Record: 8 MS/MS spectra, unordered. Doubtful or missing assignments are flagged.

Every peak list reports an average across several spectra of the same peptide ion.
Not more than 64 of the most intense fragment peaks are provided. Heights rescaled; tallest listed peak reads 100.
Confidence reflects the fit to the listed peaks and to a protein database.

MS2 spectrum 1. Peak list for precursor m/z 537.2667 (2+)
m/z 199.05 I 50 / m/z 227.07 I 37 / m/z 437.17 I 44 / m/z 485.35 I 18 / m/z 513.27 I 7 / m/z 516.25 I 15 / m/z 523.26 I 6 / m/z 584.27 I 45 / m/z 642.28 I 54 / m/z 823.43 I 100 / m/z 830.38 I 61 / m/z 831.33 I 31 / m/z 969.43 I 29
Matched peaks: [(830.38, "y_7 or b_7"), (227.07, "b_2-17")]
Candidate: NEEWLSAPK
Match confidence: uncertain

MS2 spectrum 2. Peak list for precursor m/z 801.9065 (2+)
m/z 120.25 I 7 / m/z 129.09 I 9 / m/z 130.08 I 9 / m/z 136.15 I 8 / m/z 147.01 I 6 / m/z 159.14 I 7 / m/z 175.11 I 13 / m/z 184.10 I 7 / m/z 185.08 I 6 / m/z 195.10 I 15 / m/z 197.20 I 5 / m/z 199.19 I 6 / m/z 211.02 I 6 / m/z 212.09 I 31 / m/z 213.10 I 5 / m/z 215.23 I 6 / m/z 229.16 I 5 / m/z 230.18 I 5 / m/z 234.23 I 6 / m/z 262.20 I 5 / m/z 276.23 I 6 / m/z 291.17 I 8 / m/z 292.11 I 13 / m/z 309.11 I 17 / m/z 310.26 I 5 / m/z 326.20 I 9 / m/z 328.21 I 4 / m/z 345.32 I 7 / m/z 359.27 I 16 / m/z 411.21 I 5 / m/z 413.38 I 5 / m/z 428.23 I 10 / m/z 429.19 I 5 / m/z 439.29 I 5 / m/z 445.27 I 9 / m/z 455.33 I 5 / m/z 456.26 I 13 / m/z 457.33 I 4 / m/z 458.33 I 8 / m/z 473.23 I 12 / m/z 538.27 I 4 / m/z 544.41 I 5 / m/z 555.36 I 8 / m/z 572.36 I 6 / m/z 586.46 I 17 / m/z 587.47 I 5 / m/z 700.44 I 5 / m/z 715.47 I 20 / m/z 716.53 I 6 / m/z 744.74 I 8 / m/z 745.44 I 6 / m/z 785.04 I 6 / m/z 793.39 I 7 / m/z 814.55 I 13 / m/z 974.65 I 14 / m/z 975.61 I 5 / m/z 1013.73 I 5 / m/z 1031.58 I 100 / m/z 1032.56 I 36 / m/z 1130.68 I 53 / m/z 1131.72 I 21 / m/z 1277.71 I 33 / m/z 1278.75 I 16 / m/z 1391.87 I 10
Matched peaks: [(1031.58, "y_10"), (1130.68, "y_11"), (1032.56, "y_10 iso1"), (1277.71, "y_12"), (212.09, "b_2"), (1131.72, "y_11 iso1"), (715.47, "y_7"), (586.46, "y_6"), (309.11, "b_3-17"), (1278.75, "y_12 iso1"), (195.10, "b_2-17"), (974.65, "y_9"), (456.26, "b_4-17"), (814.55, "y_8"), (175.11, "y_1"), (473.23, "b_4"), (1391.87, "y_13"), (326.20, "b_3"), (445.27, "a_4"), (555.36, "b_5-17"), (458.33, "y_4"), (120.25, "imm(F)"), (345.32, "y_3"), (184.10, "a_2"), (716.53, "y_7 iso1"), (572.36, "b_5"), (975.61, "y_9 iso1"), (544.41, "a_5"), (587.47, "y_6 iso1"), (455.33, "b_4-18"), (457.33, "b_4-17 iso1"), (328.21, "y_3-17")]
Candidate: NPNFVGC[Carbamidomethyl]VEGALGIR
Match confidence: secure
Modifications: carbamidomethylation on C7
Theoretical neutral mass: 1601.7984 Da

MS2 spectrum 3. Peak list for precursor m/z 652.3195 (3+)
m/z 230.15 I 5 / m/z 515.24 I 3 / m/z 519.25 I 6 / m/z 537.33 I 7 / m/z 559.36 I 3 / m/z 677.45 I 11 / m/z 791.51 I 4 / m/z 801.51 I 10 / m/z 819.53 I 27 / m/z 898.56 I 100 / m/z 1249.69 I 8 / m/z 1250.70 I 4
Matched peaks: [(819.53, "b_8"), (677.45, "b_6"), (801.51, "b_8-18"), (1249.69, "b_11"), (519.25, "y_5-17"), (791.51, "a_8"), (1250.70, "b_11 iso1")]
Candidate: LLHELAAAWEDVAGC[Carbamidomethyl]GSR
Match confidence: uncertain

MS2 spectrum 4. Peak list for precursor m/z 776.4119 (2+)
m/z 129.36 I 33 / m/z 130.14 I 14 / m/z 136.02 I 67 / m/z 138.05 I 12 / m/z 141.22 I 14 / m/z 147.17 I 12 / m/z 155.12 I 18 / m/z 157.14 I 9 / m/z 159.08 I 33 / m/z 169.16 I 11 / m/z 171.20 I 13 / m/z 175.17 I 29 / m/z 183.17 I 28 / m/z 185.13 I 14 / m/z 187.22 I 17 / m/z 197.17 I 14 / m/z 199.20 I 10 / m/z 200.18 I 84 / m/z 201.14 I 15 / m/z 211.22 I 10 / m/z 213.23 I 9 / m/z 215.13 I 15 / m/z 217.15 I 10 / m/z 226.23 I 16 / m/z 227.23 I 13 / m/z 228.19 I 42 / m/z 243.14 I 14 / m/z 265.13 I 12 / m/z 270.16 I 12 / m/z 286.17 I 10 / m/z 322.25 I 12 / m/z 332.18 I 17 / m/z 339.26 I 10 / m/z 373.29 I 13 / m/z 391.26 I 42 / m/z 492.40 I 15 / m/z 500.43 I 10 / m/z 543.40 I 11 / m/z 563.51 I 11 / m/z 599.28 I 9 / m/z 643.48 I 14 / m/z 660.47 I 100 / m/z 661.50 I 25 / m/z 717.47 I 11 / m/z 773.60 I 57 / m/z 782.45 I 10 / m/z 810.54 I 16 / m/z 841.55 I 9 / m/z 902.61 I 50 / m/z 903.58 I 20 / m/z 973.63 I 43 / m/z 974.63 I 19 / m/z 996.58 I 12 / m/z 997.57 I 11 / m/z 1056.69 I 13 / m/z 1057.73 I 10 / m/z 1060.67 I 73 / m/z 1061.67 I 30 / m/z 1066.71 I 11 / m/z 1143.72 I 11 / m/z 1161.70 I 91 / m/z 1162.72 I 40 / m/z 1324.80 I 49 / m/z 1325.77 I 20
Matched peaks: [(660.47, "y_6"), (1161.70, "y_11"), (200.18, "a_2"), (1060.67, "y_10"), (136.02, "imm(Y)"), (773.60, "y_7"), (902.61, "y_8"), (1324.80, "y_12"), (973.63, "y_9"), (391.26, "b_3"), (228.19, "b_2"), (1162.72, "y_11 iso1"), (1061.67, "y_10 iso1"), (175.17, "y_1"), (661.50, "y_6 iso1"), (1325.77, "y_12 iso1"), (903.58, "y_8 iso1"), (974.63, "y_9 iso1"), (492.40, "y_4 or b_4"), (643.48, "y_6-17"), (373.29, "b_3-18"), (322.25, "y_2"), (1143.72, "y_11-18"), (563.51, "y_5"), (211.22, "b_2-17"), (157.14, "y_1-18")]
Candidate: NLYTSAELPAGLFR
Match confidence: secure
Modifications: none
Theoretical neutral mass: 1550.8093 Da

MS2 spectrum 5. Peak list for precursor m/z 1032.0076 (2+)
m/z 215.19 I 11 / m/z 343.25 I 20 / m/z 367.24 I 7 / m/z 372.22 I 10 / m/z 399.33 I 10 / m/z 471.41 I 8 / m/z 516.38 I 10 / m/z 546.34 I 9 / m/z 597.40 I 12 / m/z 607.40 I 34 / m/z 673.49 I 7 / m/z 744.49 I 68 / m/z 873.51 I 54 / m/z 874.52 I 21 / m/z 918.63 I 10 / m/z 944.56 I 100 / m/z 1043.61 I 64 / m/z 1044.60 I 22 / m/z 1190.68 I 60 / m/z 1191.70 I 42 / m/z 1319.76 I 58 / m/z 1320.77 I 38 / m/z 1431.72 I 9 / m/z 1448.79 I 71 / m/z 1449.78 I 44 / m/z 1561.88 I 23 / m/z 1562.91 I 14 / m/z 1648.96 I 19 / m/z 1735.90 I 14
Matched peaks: [(944.56, "y_8"), (1448.79, "y_12"), (744.49, "y_6 or b_7"), (1043.61, "y_9"), (1190.68, "y_10"), (1319.76, "y_11"), (873.51, "y_7 or b_8"), (1449.78, "y_12 iso1"), (1191.70, "y_10 iso1"), (1320.77, "y_11 iso1"), (607.40, "y_5"), (1561.88, "y_13"), (1044.60, "y_9 iso1"), (343.25, "y_3"), (1648.96, "y_14"), (1562.91, "y_13 iso1"), (1735.90, "y_15"), (597.40, "b_6-18"), (1431.72, "y_12-17")]
Candidate: LDVSSLEEFVAEHYTAPR
Match confidence: secure
Modifications: none
Theoretical neutral mass: 2062.0007 Da

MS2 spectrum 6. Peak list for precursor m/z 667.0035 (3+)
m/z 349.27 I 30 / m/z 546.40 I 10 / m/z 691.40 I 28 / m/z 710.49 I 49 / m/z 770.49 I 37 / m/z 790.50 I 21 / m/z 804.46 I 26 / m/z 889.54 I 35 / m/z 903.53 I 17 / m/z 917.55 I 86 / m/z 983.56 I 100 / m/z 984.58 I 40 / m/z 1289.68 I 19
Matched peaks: [(983.56, "y_8"), (917.55, "b_8"), (710.49, "y_5"), (984.58, "y_8 iso1"), (770.49, "b_7"), (349.27, "y_2"), (1289.68, "b_12"), (546.40, "y_4-17")]
Candidate: LIGAHYDFVSGEFLTW[Oxidation]K
Match confidence: probable
Modifications: oxidation on W16
Theoretical neutral mass: 1997.9887 Da

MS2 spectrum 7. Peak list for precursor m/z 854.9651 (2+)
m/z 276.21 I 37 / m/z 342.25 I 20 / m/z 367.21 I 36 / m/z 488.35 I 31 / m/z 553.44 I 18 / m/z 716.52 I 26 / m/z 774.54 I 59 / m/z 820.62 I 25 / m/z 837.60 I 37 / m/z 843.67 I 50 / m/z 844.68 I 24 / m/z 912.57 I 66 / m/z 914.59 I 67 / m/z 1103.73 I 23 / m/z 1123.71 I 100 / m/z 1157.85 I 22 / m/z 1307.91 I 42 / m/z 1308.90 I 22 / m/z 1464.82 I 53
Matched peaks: [(1123.71, "y_10"), (774.54, "y_7"), (1307.91, "y_12"), (276.21, "y_2"), (488.35, "y_4"), (1103.73, "b_11-17"), (1308.90, "y_12 iso1"), (553.44, "y_10-18^2")]
Candidate: NADTIAVIHQGTLVEK
Match confidence: probable
Modifications: none
Theoretical neutral mass: 1707.9155 Da

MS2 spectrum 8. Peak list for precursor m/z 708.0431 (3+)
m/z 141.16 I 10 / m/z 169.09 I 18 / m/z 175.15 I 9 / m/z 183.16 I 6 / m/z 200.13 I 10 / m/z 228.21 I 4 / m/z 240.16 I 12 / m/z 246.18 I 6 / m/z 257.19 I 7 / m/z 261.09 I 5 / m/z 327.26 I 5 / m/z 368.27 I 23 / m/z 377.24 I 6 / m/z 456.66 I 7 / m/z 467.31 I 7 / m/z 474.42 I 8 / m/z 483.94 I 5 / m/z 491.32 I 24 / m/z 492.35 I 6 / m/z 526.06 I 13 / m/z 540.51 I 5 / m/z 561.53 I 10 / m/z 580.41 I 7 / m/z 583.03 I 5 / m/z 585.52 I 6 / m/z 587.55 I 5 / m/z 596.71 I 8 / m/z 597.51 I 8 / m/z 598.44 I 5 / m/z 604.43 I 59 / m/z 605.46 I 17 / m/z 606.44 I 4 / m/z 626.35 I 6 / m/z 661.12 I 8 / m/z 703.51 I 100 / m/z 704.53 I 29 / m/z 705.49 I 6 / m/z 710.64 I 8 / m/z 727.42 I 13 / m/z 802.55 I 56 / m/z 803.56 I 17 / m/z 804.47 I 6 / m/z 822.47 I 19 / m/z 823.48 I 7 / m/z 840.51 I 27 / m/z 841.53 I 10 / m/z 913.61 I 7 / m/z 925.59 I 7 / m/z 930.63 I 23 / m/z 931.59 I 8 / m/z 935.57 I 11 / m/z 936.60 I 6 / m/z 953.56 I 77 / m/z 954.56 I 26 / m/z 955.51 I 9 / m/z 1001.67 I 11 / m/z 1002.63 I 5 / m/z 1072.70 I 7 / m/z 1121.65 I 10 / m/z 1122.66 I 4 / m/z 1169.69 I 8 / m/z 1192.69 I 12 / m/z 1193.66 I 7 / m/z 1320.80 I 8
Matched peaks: [(703.51, "y_6"), (953.56, "b_8"), (604.43, "y_5"), (802.55, "y_7"), (704.53, "y_6 iso1"), (840.51, "b_7"), (954.56, "b_8 iso1"), (491.32, "y_4"), (930.63, "y_8"), (822.47, "b_7-18"), (605.46, "y_5 iso1"), (803.56, "y_7 iso1"), (727.42, "b_6"), (526.06, "b_9^2"), (1192.69, "b_11"), (1001.67, "y_9"), (935.57, "b_8-18"), (1121.65, "b_10"), (561.53, "b_10^2"), (841.53, "b_7 iso1"), (175.15, "y_1"), (596.71, "b_11^2"), (661.12, "b_12^2"), (710.64, "b_13^2"), (1320.80, "b_12"), (1169.69, "y_11"), (1072.70, "y_10"), (823.48, "b_7-18 iso1"), (913.61, "y_8-17"), (925.59, "a_8"), (1193.66, "b_11 iso1"), (585.52, "y_11^2"), (492.35, "y_4 iso1"), (626.35, "b_5"), (377.24, "y_3"), (936.60, "b_8-18 iso1"), (1002.63, "y_9 iso1"), (261.09, "b_2"), (1122.66, "b_10 iso1"), (228.21, "y_2-18")]
Candidate: MEIDHTLLPAAQVVLNMAR
Match confidence: secure
Modifications: none
Theoretical neutral mass: 2121.1075 Da

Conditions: Origin (species): Zea mays. The technique used to fragment the peptides was HCD. The fragment scans are low resolution (about ±0.5 m/z).